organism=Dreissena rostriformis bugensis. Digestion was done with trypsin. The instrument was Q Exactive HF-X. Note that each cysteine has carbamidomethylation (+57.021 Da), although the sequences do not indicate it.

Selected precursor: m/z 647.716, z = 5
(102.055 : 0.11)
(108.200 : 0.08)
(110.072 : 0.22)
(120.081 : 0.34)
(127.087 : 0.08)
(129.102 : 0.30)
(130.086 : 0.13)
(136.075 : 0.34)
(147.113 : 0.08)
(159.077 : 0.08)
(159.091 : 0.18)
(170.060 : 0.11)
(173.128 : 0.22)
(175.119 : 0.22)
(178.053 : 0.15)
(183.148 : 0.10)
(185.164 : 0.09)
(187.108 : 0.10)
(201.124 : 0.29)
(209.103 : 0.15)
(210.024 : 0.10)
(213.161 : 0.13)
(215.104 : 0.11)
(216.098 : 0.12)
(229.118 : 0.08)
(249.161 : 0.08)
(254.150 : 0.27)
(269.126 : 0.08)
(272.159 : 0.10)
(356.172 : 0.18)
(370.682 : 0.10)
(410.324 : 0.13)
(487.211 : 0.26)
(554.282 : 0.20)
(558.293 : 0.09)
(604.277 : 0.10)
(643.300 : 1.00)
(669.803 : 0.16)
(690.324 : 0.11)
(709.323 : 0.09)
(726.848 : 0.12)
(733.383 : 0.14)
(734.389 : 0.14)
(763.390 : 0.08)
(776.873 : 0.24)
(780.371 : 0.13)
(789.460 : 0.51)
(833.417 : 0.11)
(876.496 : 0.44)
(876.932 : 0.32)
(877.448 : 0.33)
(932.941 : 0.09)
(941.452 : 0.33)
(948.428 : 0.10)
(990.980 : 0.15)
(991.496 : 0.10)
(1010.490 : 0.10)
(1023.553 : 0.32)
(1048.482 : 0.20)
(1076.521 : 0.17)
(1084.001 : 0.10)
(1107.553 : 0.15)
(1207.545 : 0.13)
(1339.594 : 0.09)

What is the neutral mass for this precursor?
3233.544 Da; that is (m/z − 1.00728) times 5.

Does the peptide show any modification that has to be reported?
Yes. On the peptide: deamidation on Q26.

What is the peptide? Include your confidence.
HAFMVGPLGGTADVESITLMMKEEEQ(deam)KER (strong)

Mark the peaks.
  175.12 y1+
  948.43 y7+
  1076.52 y8+
  1207.55 y9+
  604.28 y9++
  669.80 y10++
  776.87 y12++
  833.42 y13++
  876.93 y14++
  941.45 y15++
  990.98 y16++
  1048.48 y17++
  1084.00 y18++
  209.10 b2+
  356.17 b3+
  487.21 b4+
  643.30 b6+
  370.68 b7++
  932.94 y15-NH3++
  159.08 internal-GT
  173.13 internal-SI-CO
  187.11 internal-DV-CO
  201.12 internal-SI
  215.10 internal-DV
  216.10 internal-GGT
  229.12 internal-VE
  254.15 internal-VGP
  102.06 Imm-E
  110.07 Imm-H
  120.08 Imm-F

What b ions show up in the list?
b2, b3, b4, b6 and b7.

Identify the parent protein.
UspA domain-containing protein (DPMN_004546, A0A9D4MN04, Dreissena polymorpha), residues 54 to 82.

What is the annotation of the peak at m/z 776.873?
mz=776.873; ion=y12++; description=the last 12 residues (TLMMKEEEQKER), charge 2+